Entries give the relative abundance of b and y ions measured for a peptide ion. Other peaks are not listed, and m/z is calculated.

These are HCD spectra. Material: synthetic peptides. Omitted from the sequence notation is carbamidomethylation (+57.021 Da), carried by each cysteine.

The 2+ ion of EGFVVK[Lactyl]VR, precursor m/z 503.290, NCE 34
175.1190 (14) y1
187.0713 (12) b2
274.1874 (13) y2
287.1896 (4) y4²⁺
334.1397 (10) b3
336.7238 (2) y5²⁺
433.2082 (1) b4
474.3035 (57) y3
573.3719 (100) y4
672.4403 (48) y5
819.5087 (9) y6
876.5302 (6) y7

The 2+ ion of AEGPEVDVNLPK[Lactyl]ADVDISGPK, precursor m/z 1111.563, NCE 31
147.1128 (1) y1
201.0870 (2) b2
244.1656 (2) y2
258.1085 (2) b3
301.1870 (5) y3
355.1612 (3) b4
388.2191 (12) y4
484.2038 (11) b5
501.3031 (10) y5
583.2722 (14) b6
599.8193 (3) y11²⁺
616.3301 (6) y6
656.3614 (1) y12²⁺
698.2991 (18) b7
715.3985 (9) y7
797.3676 (8) b8
820.4305 (1) y15²⁺
830.4254 (9) y8
901.4625 (11) y9
911.4105 (8) b9
917.9571 (1) b17²⁺
961.4731 (1) b18²⁺
983.0124 (3) y18²⁺
1011.5231 (2) y19²⁺
1024.4945 (17) b10
1076.0444 (1) y20²⁺
1101.5786 (4) y10
1121.5474 (1) b11
1198.6313 (100) y11
1311.7155 (14) y12
1321.6635 (1) b12
1392.7006 (1) b13
1425.7584 (29) y13
1524.8268 (8) y14
1606.7959 (1) b15
1639.8538 (17) y15
1738.9221 (3) y16
1834.9069 (1) b17
1867.9647 (1) y17
1965.0175 (1) y18

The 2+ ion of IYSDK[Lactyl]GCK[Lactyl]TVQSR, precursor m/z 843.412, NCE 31
175.1190 (100) y1
262.1510 (15) y2
277.1547 (97) b2
390.2096 (79) y3
489.2780 (54) y4
590.3256 (67) y5
679.3297 (16) b5
736.3512 (17) b6
790.4418 (60) y6
1007.4938 (28) y8
1096.4979 (6) b8

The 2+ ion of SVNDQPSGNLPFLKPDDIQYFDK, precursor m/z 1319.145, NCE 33
147.1128 (25) y1
187.1077 (22) b2
262.1397 (21) y2
301.1506 (12) b3
409.2082 (29) y3
416.1776 (31) b4
544.2361 (17) b5
572.2715 (46) y4
700.3301 (15) y5
813.4141 (44) y6
928.4411 (19) y7
1012.4694 (10) b10
1047.5308 (24) y18²⁺
1140.5208 (100) y9
1268.6157 (24) y10
1381.6998 (10) y11
1625.8210 (60) y13

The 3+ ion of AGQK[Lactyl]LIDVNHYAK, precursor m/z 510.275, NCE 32
129.0659 (39) b2
147.1128 (100) y1
218.1499 (42) y2
257.1244 (34) b3
316.6612 (22) y5²⁺
342.2080 (21) b6²⁺
366.1954 (43) y6²⁺
423.7089 (22) y7²⁺
457.2405 (45) b4
480.2509 (39) y8²⁺
506.2771 (2) b9²⁺
518.2722 (27) y4
536.7929 (24) y9²⁺
570.3246 (42) b5
632.3151 (66) y5
636.8510 (29) y10²⁺
731.3835 (26) y6
798.4356 (6) b7
846.4105 (83) y7
959.4945 (57) y8
1072.5786 (13) y9
1272.6947 (4) y10

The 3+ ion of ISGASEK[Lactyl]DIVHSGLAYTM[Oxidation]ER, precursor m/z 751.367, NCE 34
175.1190 (60) y1
201.1234 (76) b2
258.1448 (41) b3
304.1616 (9) y2
329.1819 (14) b4
358.1576 (4) y5²⁺
416.2140 (4) b5
451.1969 (7) y3
487.2455 (25) b9²⁺
545.2566 (9) b6
552.2446 (26) y4
590.7744 (32) y10²⁺
640.3086 (11) y11²⁺
696.8506 (15) y12²⁺
715.3079 (34) y5
745.3727 (12) b7
754.3641 (21) y13²⁺
786.3451 (43) y6
854.4222 (49) y14²⁺
860.3996 (17) b8
899.4291 (12) y7
901.4520 (3) b17²⁺
918.9435 (21) y15²⁺
956.4506 (53) y8
962.4595 (63) y16²⁺
997.9780 (11) y17²⁺
1026.4888 (54) y18²⁺
1039.4910 (15) b19²⁺
1043.4827 (91) y9
1070.0048 (61) y19²⁺
1180.5415 (100) y10
1209.6110 (5) b11
1279.6100 (46) y11
1353.6644 (7) b13
1392.6940 (10) y12
1507.7209 (12) y13

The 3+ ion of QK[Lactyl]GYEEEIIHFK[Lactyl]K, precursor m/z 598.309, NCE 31
147.1128 (49) y1
275.1370 (2) b4²⁺
316.1818 (77) y4²⁺
329.1819 (30) b2
347.2289 (57) y2
372.7238 (21) y5²⁺
386.2034 (2) b3
404.1796 (2) b6²⁺
429.2658 (13) y6²⁺
493.7871 (7) y7²⁺
494.2973 (79) y3
525.2429 (9) b8²⁺
549.2667 (4) b4
558.3084 (35) y8²⁺
622.8297 (22) y9²⁺
631.3562 (100) y4
650.3144 (4) b10²⁺
678.3093 (4) b5
704.3614 (18) y10²⁺
732.8721 (79) y11²⁺
744.4403 (93) y5
807.3519 (2) b6
823.9067 (1) b12²⁺
832.9301 (19) y12²⁺
857.5244 (29) y6
936.3945 (12) b7
986.5670 (34) y7
1049.4786 (6) b8
1115.6095 (15) y8
1244.6521 (10) y9
1446.6899 (1) b11

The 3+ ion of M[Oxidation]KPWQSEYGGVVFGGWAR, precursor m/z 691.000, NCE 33
175.1190 (31) y1
245.1321 (5) y4²⁺
246.1561 (9) y2
276.1376 (8) b2
452.2051 (4) b7²⁺
489.2568 (11) y4
546.2783 (76) y5
590.7582 (7) b10²⁺
640.2924 (3) b11²⁺
649.3198 (6) y12²⁺
687.3283 (4) b5
693.3467 (100) y6
792.4152 (68) y7
820.3823 (6) b15²⁺
891.4835 (7) y8
903.4029 (10) b7
948.5050 (16) y9
1005.5265 (26) y10
1168.5898 (10) y11
1180.5092 (17) b10
1279.5776 (11) b11
1297.6324 (11) y12
1378.6460 (4) b12

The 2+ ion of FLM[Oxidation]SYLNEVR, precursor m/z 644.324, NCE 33
175.1190 (72) y1
261.1598 (23) b2
274.1874 (19) y2
397.2138 (7) y6²⁺
403.2299 (7) y3
408.1952 (14) b3
517.2729 (29) y4
630.3569 (37) y5
793.4203 (34) y6
880.4523 (100) y7
1027.4877 (39) y8

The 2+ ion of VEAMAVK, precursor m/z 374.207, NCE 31
147.1128 (60) y1
224.6330 (1) y4²⁺
229.1183 (52) b2
246.1812 (16) y2
300.1554 (5) b3
317.2183 (18) y3
431.1959 (1) b4
448.2588 (15) y4
502.2330 (7) b5
519.2960 (100) y5
601.3014 (1) b6
648.3385 (92) y6